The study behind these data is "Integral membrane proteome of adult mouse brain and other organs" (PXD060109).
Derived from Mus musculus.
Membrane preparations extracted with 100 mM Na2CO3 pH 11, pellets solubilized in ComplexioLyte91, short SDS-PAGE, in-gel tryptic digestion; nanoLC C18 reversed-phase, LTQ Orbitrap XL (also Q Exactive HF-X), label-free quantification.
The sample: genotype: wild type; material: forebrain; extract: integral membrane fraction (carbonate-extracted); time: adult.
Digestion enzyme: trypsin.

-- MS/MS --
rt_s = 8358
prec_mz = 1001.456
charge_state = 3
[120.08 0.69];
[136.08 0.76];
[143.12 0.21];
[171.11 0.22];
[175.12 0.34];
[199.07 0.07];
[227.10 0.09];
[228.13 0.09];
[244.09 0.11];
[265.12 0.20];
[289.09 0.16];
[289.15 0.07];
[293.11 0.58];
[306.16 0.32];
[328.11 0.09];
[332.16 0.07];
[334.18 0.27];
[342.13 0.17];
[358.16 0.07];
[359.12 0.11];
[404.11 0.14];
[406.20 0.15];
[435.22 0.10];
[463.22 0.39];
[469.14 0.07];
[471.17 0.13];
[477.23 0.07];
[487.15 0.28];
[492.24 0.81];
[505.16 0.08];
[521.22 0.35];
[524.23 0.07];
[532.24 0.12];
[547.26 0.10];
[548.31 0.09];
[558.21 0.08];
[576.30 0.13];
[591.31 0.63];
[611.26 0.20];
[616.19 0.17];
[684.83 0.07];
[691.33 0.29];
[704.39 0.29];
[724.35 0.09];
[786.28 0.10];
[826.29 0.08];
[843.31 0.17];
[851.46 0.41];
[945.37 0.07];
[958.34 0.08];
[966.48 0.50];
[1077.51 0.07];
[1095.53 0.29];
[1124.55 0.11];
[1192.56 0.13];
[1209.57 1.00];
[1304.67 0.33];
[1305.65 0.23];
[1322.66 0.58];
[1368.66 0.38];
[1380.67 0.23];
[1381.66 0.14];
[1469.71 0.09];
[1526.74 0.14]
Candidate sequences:
1) AVYELDPEDESNNGFINEDFIVWMR	confident, 99%
Chemical formula: C134H192N32O45S | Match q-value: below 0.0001 | Protein's organism: Mus musculus | Precursor neutral mass: 3001.346 Da
Fragment ions:
immonium F	120.08
immonium Y	136.08
a_2+	143.12
b_2+	171.11
y_1+	175.12
internal-PE	227.10
internal-IN	228.13
internal-NE	244.09
internal-YE-CO	265.12
internal-YE	293.11
y_2+	306.16
b_3+	334.18
internal-DPE	342.13
internal-ELD	358.16
internal-NED	359.12
internal-YEL	406.20
a_4+	435.22
b_4+	463.22
internal-PEDE	471.17
y_3+	492.24
internal-YELD	521.22
a_5+	548.31
internal-PEDES	558.21
b_5+	576.30
y_4+	591.31
b_6+	691.33
y_5+	704.39
y_6+	851.46
y_7+	966.48
y_8-H2O+	1077.51
y_8+	1095.53
y_9+	1209.57
y_10+	1322.66
y_11+	1469.71
y_12+	1526.74